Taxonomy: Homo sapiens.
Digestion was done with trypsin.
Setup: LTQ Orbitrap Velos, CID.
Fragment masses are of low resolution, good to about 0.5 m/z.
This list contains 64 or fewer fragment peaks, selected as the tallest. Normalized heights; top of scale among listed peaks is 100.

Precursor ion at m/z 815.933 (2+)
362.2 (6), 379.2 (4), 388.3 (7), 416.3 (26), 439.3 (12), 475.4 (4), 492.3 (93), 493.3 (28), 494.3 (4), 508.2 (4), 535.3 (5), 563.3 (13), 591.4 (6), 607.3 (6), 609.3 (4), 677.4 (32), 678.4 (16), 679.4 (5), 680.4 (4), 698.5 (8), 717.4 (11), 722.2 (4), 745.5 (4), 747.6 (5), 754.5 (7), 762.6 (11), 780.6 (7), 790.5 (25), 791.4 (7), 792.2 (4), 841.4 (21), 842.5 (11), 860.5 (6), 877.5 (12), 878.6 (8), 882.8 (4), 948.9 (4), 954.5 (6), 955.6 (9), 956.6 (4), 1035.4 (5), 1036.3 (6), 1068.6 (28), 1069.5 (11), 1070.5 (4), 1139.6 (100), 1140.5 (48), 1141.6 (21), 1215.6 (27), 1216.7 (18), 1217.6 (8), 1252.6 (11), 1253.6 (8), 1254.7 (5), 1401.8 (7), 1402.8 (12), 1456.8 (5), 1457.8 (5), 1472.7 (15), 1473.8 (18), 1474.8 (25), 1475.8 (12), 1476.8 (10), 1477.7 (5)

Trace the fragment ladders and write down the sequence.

Precursor m/z 815.933 at 2+ works out to 1629.851 Da neutral mass.

y ions in order from the C-terminus, measured from water plus a proton (19.018):
y 379.2: +360.2 = residues not identified by this step
y 492.3: +113.1 = L/I
y 607.3: +115.0 = D
y 754.5: +147.2 = F
y 841.4: +86.9 = S
y 954.5: +113.1 = L/I
y 1068.6: +114.1 = N
y 1215.6: +147.0 = F
Last y -> MH+ (whole peptide): 415.3 = W with the terminal +229.16

Starting from a proton (1.007), the b series reads from the N-terminus:
b1 416.3: +415.3 = W with the terminal +229.16
b2 563.3: +147.0 = F
b3 677.4: +114.1 = N
b4 790.5: +113.1 = L/I
b5 877.5: +87.0 = S
b7 1139.6: +262.1 = a gap that could be D + F, or D + M(+15.99), or M + M, or V + Y
b8 1252.6: +113.0 = L/I
b10 1456.8: +204.2 = a gap that could be C + T, or F + G, or G + M(+15.99)
Taking water and the last b ion from MH+ leaves 156.0 = R

From these steps alone: [+229.1629]-WFNLSFDL{204.2}R. I and L are not distinguished.

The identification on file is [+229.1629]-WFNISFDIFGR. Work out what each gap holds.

Gap 204.2 -> FG (204.090)
Whole peptide: calculated 1629.851 Da, measured 1629.851.

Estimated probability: 0.99
Explained peaks: 362.2: y3-17, 379.2: y3, 388.3: a1, 416.3: b1, 475.4: y4-17, 492.3: y4, 493.3: y4 M+1, 535.3: a2, 563.3: b2, 607.3: y5, 677.4: b3, 678.4: b3 M+1, 754.5: y6, 762.6: a4, 790.5: b4, 791.4: b4 M+1, 841.4: y7, 842.5: y7 M+1, 860.5: b5-17, 877.5: b5, 878.6: b5 M+1, 954.5: y8, 1068.6: y9, 1069.5: y9 M+1, 1139.6: b7, 1140.5: b7 M+1, 1215.6: y10, 1216.7: y10 M+1, 1252.6: b8, 1253.6: b8 M+1, 1456.8: b10, 1457.8: b10 M+1